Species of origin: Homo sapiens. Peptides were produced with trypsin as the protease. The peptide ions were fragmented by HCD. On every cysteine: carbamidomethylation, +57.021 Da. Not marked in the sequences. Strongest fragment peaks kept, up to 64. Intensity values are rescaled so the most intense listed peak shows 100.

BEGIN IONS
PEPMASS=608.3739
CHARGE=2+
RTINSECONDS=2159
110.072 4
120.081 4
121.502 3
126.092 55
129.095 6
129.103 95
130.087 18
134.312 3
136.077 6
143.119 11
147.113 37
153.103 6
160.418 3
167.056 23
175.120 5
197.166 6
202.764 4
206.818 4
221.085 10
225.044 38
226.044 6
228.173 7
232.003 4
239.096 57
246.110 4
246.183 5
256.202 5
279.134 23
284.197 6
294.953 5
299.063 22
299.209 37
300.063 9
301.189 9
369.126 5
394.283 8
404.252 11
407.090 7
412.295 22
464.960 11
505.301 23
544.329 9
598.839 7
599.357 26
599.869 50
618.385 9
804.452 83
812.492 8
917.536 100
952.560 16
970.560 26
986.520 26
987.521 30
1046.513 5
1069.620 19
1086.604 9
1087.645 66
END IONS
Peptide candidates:
  KK[+42.0106]LGELTGTVK | uncertain
  [+42.0106]-KKLGELTGTVK | outside chance
  K[+42.0106]KLGELTGTVK | outside chance
The doubt is over which residue is modified.
Organism: Homo sapiens
Measured neutral mass: 1214.733 Da
Matched peaks (best match): 917.536 y_9, 129.103 y_1-H2O, 804.452 y_8, 1087.645 y_10, 126.092 Imm-K(ac)-NH3, 147.113 y_1, 299.209 b_2, 970.560 b_9, 505.301 y_5, 412.295 b_3, 130.087 y_1-NH3, 952.560 b_9-H2O, 404.252 y_4, 143.119 Imm-K(ac), 544.329 y_10²⁺, 618.385 y_6, 394.283 b_3-H2O, 812.492 b_7, 228.173 y_2-H2O, 284.197 int K[+42.0106]L, 246.183 y_2, 256.202 int K[+42.0106]L-CO